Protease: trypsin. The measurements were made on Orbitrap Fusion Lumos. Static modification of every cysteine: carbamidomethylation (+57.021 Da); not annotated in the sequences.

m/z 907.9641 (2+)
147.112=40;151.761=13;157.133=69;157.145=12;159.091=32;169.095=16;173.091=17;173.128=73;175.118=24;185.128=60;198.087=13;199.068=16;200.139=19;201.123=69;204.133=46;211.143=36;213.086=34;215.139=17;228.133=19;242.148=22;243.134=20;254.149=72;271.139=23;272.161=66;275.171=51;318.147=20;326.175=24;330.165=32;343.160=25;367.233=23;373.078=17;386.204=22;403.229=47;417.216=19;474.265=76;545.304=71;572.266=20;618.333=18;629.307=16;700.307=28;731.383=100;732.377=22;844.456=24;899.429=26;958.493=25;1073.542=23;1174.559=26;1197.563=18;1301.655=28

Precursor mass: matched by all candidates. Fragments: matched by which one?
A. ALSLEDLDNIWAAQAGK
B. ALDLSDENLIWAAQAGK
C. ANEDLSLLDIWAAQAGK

Answer A: ALSLEDLDNIWAAQAGK.

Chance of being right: 0.99
Marked peaks: 731.383 y7, 474.265 y5, 173.128 LS-CO internal, 254.149 b3-H2O, 545.304 y6, 157.133 a2, 201.123 LS internal, 272.161 b3, 185.128 b2, 275.171 y3, 403.229 y4, 204.133 y2, 147.112 y1, 330.165 SLE internal, 159.091 immonium W, 1301.655 y12, 343.160 LDN internal, 958.493 y9, 844.456 y8, 367.233 b4-H2O, 1073.542 y10, 271.139 AAQ internal, 386.204 y4-NH3, 243.134 LE internal, 228.133 NI internal, 200.139 NI-CO internal, 215.139 LE-CO internal, 629.307 b6